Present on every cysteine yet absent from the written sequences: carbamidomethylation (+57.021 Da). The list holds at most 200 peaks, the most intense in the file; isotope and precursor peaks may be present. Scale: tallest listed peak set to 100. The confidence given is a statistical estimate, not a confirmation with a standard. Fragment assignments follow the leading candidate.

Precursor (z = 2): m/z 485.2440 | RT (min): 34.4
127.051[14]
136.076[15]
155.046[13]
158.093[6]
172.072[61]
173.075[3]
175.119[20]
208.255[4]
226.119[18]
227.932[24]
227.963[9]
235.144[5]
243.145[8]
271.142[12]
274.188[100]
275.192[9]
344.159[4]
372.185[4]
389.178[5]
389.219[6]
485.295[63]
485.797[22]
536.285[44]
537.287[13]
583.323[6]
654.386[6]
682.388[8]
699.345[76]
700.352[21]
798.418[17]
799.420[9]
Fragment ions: 175.119 y1+; 274.188 y2+; 389.219 y3+; 536.285 y4+; 699.345 y5+; 798.418 y6+; 172.072 b2+; 271.142 b3+; 158.093 y1-NH3+; 372.185 y3-NH3+; 155.046 b2-NH3+; 243.145 a3+; 136.076 Y immonium; 173.075 b2+ 13C; 275.192 y2+ 13C; 537.287 y4+ 13C; 700.352 y5+ 13C; 799.420 y6+ 13C
First choice: GNVYFDVR
Certainty: almost certain
PTMs: none; Chemical formula: C44H64N12O13; Calculated monoisotopic mass: 968.4716 Da; Precursor mass error: +1.9 ppm; Share of listed intensity explained: 70%; Cleavages seen: 6 of 7; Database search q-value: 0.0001; Order not fixed by the main ion series: G1-N2

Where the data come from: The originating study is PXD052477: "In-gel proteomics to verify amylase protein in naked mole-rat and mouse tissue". Organisms in this study: Mus musculus and Heterocephalus glaber. Conditions of this sample: extract: in-gel tryptic digest. Cleaved with trypsin. The peptide ions were fragmented by HCD; the mass spectrometer was Orbitrap Exploris 480.